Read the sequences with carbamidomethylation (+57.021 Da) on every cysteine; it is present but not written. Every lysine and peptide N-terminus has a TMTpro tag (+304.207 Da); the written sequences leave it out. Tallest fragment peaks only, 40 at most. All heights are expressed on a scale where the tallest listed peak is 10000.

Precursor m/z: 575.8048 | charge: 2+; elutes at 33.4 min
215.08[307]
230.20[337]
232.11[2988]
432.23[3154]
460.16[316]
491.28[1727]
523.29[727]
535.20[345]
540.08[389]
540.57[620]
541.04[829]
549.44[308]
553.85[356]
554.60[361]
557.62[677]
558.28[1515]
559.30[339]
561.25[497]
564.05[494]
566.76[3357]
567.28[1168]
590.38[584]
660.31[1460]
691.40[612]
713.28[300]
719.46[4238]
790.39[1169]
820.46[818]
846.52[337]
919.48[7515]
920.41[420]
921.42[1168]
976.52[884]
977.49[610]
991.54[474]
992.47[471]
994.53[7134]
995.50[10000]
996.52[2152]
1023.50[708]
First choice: GEVEAEGR
Assignment confidence: almost certain, 99%
Calculated monoisotopic mass: 1149.5951 Da | Error: -0.0 ppm | Matched intensity: 48% | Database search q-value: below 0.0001 | Protein: Methyltransferase (KY5_6657, A0A291QJQ8) | Taxon: Streptomyces formicae
Fragment annotation: 232.11 is y2, 432.23 is y4, 561.25 is y5, 660.31 is y6, 491.28 is b2, 590.38 is b3, 719.46 is b4, 790.39 is b5, 919.48 is b6, 976.52 is b7, 215.08 is y2-17, 691.40 is a4, 566.76 is p-18^2+, 920.41 is b6 M+1, 977.49 is b7 M+1

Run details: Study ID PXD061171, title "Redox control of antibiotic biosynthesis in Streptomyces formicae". Sample species: Streptomyces formicae. Recorded for this sample: material: whole-cell biomass; medium: SFM agar; time: 5 days growth. The proteins underwent trypsin digestion. Precursors were fragmented using CID; instrument: Orbitrap Eclipse. Fragment tolerance: 0.5 m/z.